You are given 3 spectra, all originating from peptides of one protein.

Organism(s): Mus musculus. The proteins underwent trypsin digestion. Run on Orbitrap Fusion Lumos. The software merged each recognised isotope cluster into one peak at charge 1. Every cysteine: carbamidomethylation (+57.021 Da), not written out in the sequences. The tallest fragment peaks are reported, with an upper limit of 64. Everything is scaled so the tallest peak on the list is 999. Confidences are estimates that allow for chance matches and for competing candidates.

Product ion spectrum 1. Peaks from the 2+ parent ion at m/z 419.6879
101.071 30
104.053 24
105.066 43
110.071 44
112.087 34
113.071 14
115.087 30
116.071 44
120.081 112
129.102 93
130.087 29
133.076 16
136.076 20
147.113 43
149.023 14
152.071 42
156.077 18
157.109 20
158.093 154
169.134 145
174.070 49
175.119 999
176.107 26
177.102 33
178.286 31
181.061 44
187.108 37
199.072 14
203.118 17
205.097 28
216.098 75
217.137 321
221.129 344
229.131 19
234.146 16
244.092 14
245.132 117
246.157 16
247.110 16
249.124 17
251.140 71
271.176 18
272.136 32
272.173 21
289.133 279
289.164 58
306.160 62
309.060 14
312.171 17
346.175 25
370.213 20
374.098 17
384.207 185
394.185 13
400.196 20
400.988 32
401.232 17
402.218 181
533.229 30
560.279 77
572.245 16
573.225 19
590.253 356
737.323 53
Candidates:
  TFGDENR (98%)
Fragment matches:
175.12: y(1)
289.16: y(2)
533.23: y(4)
590.25: y(5)
737.32: y(6)
249.12: b(2)
157.11: y(1)-18
158.09: y(1)-17
272.14: y(2)-17
400.20: y(3)-18
572.25: y(5)-18
573.23: y(5)-17
221.13: a(2)
177.10: int. FG-28
205.10: int. FG
216.10: int. EN-28
244.09: int. EN
112.09: imm(R-17)
120.08: imm(F)

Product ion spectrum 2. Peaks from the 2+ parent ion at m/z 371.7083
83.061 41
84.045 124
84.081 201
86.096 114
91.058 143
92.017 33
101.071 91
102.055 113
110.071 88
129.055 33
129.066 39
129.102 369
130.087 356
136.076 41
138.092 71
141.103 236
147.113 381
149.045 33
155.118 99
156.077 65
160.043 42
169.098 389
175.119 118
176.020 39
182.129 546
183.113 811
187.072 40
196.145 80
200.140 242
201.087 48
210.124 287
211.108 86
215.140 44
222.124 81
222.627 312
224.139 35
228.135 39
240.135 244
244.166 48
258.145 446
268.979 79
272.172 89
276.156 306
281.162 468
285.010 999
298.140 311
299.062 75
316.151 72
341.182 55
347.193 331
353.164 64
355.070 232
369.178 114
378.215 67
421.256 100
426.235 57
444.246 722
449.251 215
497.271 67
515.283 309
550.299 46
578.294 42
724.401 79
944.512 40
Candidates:
  QVAPAEK (99%)
Fragment matches:
147.11: y(1)
276.16: y(2)
347.19: y(3)
444.25: y(4)
222.63: y(4)^2
515.28: y(5)
258.15: y(5)^2
228.14: b(2)
129.10: y(1)-18
130.09: y(1)-17
426.24: y(4)-18
497.27: y(5)-18
210.12: b(2)-18
211.11: b(2)-17
281.16: b(3)-18
378.22: b(4)-18
449.25: b(5)-18
578.29: b(6)-18
101.07: a(1)
200.14: a(2)
141.10: int. AP-28
169.10: int. AP
201.09: int. AE
240.14: int. APA
298.14: int. PAE
369.18: int. APAE
84.05: imm(E-18)
84.08: imm(K-17)
102.06: imm(E)

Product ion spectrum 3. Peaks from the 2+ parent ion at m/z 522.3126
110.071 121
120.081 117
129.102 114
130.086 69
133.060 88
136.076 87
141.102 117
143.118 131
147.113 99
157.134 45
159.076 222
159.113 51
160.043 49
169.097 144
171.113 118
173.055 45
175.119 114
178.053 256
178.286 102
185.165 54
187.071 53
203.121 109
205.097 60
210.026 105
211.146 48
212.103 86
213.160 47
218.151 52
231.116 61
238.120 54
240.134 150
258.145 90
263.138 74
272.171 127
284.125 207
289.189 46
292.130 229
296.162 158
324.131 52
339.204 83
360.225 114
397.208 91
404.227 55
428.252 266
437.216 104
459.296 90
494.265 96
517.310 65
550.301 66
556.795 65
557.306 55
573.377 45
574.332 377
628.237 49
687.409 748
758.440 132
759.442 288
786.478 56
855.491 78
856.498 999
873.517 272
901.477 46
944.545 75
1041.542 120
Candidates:
  VASVIGITGAR (99%)
Fragment matches:
175.12: y(1)
404.23: y(4)
517.31: y(5)
574.33: y(6)
687.41: y(7)
786.48: y(8)
873.52: y(9)
944.55: y(10)
171.11: b(2)
258.15: b(3)
557.31: y(6)-17
856.50: y(9)-17
428.25: y(9)-18^2
240.13: b(3)-18
339.20: b(4)-18
143.12: a(2)
159.08: int. AS
185.17: int. VI-28
213.16: int. VI

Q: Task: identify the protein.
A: Scm polycomb group protein like 2 (Scml2, B1AVB3).

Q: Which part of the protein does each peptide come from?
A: VASVIGITGAR (59-69), TFGDENR (259-265), QVAPAEK (350-356).

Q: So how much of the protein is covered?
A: The protein has 969 residues and they cover 25 of them (3%).